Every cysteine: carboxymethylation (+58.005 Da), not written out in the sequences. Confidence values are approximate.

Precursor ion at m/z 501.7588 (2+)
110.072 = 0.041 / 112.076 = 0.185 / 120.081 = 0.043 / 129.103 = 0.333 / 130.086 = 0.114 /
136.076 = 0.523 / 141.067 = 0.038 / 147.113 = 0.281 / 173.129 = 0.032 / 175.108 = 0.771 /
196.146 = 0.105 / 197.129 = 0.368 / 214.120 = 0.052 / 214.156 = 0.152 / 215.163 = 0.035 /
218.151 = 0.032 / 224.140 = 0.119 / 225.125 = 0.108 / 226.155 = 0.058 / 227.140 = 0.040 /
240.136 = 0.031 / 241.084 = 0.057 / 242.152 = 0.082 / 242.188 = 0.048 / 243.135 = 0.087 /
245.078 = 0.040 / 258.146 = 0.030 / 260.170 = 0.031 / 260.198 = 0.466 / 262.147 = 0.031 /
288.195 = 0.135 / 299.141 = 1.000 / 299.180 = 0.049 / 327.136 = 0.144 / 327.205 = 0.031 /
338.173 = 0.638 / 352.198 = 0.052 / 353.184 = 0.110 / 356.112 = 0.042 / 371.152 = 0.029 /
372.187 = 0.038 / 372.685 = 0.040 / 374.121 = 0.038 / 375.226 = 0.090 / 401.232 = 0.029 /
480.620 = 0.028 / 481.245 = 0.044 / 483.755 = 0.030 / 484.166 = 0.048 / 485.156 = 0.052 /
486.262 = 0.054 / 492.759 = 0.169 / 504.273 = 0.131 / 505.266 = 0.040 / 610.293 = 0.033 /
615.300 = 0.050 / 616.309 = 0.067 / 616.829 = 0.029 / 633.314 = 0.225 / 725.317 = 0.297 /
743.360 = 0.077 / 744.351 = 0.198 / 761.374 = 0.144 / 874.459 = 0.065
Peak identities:
  147.11 y(1)
  260.20 y(2)
  375.23 y(3)
  504.27 y(4)
  633.31 y(5)
  761.37 y(6)
  874.46 y(7)
  242.15 b(2)
  129.10 y(1)-18
  130.09 y(1)-17
  242.19 y(2)-18
  486.26 y(4)-18
  615.30 y(5)-18
  743.36 y(6)-18
  744.35 y(6)-17
  372.19 y(6)-18^2
  224.14 b(2)-18
  225.13 b(2)-17
  352.20 b(3)-18
  353.18 b(3)-17
  481.25 b(4)-18
  610.29 b(5)-18
  725.32 b(6)-18
  214.16 a(2)
  492.76 precursor-18^2
  356.11 EED-18 internal
  374.12 EED internal
ID: QLQEEDLK [0.99]
Modified residues: none | Formula: C42H71N11O17 | Matched intensity: 41% | Cleavages seen: 7 of 7 | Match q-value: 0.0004 | Observed mass: 1001.503 Da | Order not fixed by the main ion series: none

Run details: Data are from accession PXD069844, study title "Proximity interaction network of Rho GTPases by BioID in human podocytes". Organism: Homo sapiens. Sample details: material: immortalized podocytes, streptavidin pulldown; treatment: BioID bait Rac1; genotype: wild type. Cleaved with trypsin. The instrument in this experiment was Orbitrap Fusion.